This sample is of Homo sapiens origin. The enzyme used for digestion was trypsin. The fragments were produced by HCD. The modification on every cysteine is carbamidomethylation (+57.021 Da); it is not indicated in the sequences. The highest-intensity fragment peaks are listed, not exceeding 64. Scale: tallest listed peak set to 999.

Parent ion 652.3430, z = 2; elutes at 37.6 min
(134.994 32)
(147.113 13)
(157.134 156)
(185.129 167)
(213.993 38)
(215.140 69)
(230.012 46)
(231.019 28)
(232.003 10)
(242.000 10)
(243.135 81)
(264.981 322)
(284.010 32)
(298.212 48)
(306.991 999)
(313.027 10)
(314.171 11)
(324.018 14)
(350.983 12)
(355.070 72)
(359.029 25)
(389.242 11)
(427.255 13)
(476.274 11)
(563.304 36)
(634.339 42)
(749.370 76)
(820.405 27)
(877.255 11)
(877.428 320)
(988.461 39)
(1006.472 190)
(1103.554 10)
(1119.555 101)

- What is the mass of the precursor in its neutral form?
  1302.671 Da, which is the difference m/z − 1.00728 multiplied by 2.

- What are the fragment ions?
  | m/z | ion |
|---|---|
| 147.113 | y(1) +K |
| 389.242 | y(3) +LQ[+0.9840] |
| 476.274 | y(4) +S |
| 563.304 | y(5) +S |
| 634.339 | y(6) +A |
| 749.370 | y(7) +D |
| 820.405 | y(8) +A |
| 877.428 | y(9) +G |
| 1006.472 | y(10) +E |
| 1119.555 | y(11) +I |
| 185.129 | b(2) +AI |
| 298.212 | b(3) +I |
| 427.255 | b(4) +E |
| 988.461 | y(10)-18 |
| 157.134 | a(2) |
| 215.140 | internal IE-28 |
| 243.135 | internal IE |

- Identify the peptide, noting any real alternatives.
  AIIEGADASSLQ[+0.9840]K (99%)

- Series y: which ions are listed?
  y1, y3, y4, y5, y6, y7, y8, y9, y10 and y11.

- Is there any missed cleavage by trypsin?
  No site was missed.